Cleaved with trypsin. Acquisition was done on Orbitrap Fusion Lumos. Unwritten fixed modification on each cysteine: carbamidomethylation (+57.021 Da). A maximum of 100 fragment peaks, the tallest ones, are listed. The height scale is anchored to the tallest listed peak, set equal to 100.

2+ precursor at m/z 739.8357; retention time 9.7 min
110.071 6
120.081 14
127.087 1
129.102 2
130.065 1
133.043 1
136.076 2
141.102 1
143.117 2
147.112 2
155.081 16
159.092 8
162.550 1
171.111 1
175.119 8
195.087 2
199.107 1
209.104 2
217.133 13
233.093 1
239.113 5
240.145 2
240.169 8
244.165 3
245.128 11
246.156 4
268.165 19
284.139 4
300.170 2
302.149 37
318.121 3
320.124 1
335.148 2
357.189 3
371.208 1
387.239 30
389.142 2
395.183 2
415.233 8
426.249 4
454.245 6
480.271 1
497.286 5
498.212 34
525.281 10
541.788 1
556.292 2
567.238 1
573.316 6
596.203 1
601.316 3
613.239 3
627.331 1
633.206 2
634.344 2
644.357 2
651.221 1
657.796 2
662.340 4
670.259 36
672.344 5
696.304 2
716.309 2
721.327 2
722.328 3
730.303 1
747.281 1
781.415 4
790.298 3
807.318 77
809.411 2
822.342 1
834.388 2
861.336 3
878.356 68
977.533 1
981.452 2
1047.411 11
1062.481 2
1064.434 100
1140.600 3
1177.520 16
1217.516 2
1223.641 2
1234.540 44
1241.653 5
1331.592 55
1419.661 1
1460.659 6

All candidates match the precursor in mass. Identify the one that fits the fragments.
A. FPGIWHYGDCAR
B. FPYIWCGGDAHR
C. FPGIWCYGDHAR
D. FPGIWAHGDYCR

D, i.e. FPGIWAHGDYCR.

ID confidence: 99%
Peak identities:
H immonium: 110.071
F immonium: 120.081
int(PG-CO): 127.087
C(cam) immonium: 133.043
Y immonium: 136.076
int(GI-CO): 143.117
int(PG): 155.081
W immonium: 159.092
int(GI): 171.111
y1: 175.119
int(HG): 195.087
int(AH): 209.104
a2: 217.133
b2: 245.128
int(PGI): 268.165
b3-H2O: 284.139
int(IW): 300.170
b3: 302.149
y2-NH3: 318.121
y2: 335.148
int(GIW): 357.189
int(IWA): 371.208
a4: 387.239
int(WAH): 395.183
b4: 415.233
int(PGIW): 454.245
y3: 498.212
int(PGIWA): 525.281
a5: 573.316
b5: 601.316
y4: 613.239
a6: 644.357
int(PGIWAH): 662.340
y5: 670.259
b6: 672.344
a7: 781.415
y6-NH3: 790.298
y6: 807.318
b7: 809.411
y7-NH3: 861.336
y7: 878.356
b9: 981.452
y8-NH3: 1047.411
y8: 1064.434
y9: 1177.520
y10-NH3: 1217.516
y10: 1234.540
y11: 1331.592